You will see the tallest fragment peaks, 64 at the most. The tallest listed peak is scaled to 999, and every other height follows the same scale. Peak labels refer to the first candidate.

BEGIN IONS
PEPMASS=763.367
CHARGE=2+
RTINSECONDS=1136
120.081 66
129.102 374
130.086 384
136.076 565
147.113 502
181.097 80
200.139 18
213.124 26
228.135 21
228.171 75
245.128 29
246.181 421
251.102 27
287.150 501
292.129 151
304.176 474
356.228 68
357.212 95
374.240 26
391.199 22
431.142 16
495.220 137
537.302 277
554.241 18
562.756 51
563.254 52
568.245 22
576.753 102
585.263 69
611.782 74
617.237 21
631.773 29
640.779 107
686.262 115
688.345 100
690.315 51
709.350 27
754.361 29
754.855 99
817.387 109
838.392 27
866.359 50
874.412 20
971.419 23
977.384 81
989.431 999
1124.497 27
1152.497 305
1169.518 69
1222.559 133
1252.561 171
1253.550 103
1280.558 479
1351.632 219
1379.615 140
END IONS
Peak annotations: no assignments
Candidate: unidentified
Observed mass: 1524.719 Da

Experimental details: Derived from Salmonella enterica subsp. enterica serovar Cerro. Streptavidin bead pull-down with biotinylated DNA probes, SDS-PAGE, in-gel trypsin digestion, Strata X desalting, nano-LC C18 (44 min gradient), Q Exactive HCD MS/MS, Mascot search. Digested with trypsin. Data were collected on Q Exactive.